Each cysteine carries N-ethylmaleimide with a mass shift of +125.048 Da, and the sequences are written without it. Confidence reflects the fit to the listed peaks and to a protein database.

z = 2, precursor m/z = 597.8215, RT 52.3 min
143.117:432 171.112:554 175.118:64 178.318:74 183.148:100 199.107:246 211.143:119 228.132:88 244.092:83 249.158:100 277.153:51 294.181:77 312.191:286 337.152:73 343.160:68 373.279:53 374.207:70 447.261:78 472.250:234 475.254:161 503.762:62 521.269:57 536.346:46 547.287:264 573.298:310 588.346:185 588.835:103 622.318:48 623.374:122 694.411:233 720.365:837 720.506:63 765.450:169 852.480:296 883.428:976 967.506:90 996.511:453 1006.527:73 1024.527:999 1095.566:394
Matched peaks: 1024.527: y10, 171.112: b2, 143.117: a2, 1095.566: y11, 852.480: y8, 694.411: y6, 765.450: y7, 475.254: y9-H2O^2, 623.374: y5, 249.158: int(YL-CO), 967.506: y9, 228.132: b3, 244.092: int(AGD), 343.160: b4, 503.762: y10-H2O^2, 373.279: y3, 277.153: int(YL), 536.346: y4
Likeliest peptide: VAGDSAASYLLK (99%)
Elemental formula: C53H87N13O18
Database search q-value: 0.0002
Measured neutral mass: 1193.628 Da
Likely also present: TPLYFTPAER (2+, m/z 597.81): 175.118: y1, 199.107: b2, 312.191: b3, 472.250: y4, 573.298: y5, 622.318: b5, 720.365: y6, 883.428: y7, 996.511: y8

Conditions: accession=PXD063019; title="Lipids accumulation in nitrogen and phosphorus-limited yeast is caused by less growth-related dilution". Species in the dataset: Yarrowia lipolytica and Rhodotorula toruloides. The protein sample was treated with trypsin for digestion. Fragmented using HCD.